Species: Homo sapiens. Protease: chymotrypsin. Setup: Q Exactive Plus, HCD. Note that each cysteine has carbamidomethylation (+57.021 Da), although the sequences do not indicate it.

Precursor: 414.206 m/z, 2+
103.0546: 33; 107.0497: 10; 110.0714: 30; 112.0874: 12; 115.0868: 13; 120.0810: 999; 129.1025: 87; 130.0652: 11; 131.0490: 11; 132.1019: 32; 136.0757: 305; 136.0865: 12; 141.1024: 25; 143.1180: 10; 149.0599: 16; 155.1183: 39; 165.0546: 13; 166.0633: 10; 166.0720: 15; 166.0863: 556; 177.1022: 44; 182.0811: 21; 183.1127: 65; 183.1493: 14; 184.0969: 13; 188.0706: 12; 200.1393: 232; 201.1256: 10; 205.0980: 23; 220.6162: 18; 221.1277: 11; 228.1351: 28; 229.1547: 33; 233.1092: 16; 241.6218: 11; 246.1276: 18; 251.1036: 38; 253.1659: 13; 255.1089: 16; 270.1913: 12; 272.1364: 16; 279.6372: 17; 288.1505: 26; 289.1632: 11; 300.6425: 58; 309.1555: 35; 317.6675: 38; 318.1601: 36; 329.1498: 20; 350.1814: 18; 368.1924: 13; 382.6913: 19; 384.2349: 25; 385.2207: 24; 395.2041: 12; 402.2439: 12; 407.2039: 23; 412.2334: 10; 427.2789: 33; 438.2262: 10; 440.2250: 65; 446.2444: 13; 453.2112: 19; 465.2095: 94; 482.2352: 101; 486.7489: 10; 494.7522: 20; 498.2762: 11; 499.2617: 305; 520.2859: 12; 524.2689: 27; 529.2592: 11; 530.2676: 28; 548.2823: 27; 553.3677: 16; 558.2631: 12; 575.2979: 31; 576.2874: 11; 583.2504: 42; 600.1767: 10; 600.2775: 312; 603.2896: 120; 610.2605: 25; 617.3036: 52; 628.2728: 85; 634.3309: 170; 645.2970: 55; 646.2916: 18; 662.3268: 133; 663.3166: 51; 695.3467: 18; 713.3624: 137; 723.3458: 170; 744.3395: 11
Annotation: 120.0810 is Imm-F | 166.0863 is y(1) | 600.2775 is y(4) | 136.0757 is Imm-Y | 499.2617 is b(5) | 200.1393 is a(3) | 634.3309 is a(6) | 713.3624 is y(5) | 662.3268 is b(6) | 482.2352 is b(5)-NH3 | 300.6425 is y(4)^2 | 645.2970 is b(6)-NH3 | 583.2504 is y(4)-NH3 | 228.1351 is b(3) | 548.2823 is internal-LDRY | 385.2207 is internal-LDR | 329.1498 is y(2) | 695.3467 is y(5)-H2O | 272.1364 is internal-DR | 112.0874 is Imm-R-NH3 | 241.6218 is b(5)-NH3^2
Suggested sequence: GGLDRYF (0.55) / NIPHEAF (0.35)
Another sequence also explains some of the peaks.
Precursor neutral mass: 826.397 Da